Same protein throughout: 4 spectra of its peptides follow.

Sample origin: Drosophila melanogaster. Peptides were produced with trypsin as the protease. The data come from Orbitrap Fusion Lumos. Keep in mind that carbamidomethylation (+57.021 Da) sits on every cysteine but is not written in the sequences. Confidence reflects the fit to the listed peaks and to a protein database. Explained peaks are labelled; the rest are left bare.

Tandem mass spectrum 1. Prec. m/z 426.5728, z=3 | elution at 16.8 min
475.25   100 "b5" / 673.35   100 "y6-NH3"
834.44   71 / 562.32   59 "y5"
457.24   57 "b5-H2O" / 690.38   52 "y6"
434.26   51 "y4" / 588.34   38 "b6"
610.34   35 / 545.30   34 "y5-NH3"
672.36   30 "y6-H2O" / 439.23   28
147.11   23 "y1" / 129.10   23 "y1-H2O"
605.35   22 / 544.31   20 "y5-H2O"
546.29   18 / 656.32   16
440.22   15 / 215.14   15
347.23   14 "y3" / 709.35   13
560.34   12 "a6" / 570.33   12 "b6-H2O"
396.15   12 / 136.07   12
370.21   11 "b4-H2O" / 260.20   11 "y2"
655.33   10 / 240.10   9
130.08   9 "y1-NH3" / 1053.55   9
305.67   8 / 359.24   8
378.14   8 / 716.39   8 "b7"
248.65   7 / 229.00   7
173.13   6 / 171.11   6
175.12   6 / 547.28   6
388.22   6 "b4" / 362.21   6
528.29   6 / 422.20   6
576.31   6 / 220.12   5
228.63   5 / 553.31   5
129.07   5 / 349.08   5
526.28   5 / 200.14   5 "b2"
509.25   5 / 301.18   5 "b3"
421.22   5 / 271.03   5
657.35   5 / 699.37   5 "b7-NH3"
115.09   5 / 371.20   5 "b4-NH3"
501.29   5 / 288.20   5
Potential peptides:
#1 KATSSLQQSSLK, probability 99%

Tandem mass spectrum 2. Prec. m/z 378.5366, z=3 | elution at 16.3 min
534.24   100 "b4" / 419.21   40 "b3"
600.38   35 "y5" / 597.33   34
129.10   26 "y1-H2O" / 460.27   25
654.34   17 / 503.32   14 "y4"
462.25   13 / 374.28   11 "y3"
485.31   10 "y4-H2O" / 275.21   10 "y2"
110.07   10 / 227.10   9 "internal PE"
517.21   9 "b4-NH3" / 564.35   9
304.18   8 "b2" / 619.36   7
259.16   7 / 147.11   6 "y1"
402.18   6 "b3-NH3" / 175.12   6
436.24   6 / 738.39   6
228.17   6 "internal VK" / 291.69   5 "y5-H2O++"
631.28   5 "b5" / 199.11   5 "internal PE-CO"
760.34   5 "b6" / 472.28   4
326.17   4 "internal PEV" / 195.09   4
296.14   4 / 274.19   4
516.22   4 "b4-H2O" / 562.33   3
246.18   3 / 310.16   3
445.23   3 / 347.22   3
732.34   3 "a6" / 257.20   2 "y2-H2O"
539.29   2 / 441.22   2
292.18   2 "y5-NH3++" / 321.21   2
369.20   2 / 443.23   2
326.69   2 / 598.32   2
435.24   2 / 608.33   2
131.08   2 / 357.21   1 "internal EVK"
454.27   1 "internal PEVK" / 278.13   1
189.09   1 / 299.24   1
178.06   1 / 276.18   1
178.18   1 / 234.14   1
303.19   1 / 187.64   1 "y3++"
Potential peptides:
#1 RFDDPEVKK, probability 99%

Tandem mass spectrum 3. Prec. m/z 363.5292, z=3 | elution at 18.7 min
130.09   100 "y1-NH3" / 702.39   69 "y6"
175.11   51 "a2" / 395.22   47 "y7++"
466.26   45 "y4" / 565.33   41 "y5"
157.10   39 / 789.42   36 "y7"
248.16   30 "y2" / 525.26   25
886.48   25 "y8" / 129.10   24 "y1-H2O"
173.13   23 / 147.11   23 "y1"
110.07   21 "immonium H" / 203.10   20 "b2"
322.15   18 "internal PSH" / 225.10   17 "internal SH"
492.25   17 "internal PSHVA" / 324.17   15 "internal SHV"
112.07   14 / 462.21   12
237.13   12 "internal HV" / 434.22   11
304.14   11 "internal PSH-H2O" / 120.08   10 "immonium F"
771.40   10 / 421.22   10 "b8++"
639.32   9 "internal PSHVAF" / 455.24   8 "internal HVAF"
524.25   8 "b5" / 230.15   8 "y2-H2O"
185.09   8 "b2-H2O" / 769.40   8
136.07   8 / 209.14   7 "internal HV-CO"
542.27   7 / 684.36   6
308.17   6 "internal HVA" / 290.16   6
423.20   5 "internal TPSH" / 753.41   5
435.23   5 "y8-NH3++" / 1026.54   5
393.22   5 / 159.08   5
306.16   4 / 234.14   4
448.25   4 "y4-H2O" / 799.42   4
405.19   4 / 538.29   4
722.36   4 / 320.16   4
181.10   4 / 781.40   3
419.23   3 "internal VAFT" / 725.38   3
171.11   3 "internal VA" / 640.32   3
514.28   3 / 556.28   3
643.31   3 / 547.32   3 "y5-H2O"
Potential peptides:
#1 TTPSHVAFTK, probability 99%

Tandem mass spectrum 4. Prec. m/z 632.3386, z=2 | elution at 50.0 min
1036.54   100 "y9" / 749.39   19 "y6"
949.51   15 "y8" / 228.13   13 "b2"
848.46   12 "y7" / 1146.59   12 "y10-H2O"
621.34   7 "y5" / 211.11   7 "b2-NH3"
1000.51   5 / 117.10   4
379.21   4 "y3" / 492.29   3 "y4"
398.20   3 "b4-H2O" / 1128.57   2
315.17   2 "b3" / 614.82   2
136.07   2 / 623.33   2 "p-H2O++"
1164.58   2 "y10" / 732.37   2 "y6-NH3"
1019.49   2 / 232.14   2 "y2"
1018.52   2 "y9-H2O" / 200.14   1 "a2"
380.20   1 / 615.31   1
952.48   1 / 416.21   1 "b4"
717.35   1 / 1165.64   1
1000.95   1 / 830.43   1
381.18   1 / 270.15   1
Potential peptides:
#1 VQSTVQELFGR, probability 99%

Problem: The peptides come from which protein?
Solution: Heat shock 70 kDa protein cognate 5 (Hsc70-5, P29845).

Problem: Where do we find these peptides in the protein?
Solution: TTPSHVAFTK (85-94), RFDDPEVKK (126-134), VQSTVQELFGR (395-405), KATSSLQQSSLK (635-646).

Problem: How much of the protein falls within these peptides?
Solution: Of 686 residues, they cover 42 (6%).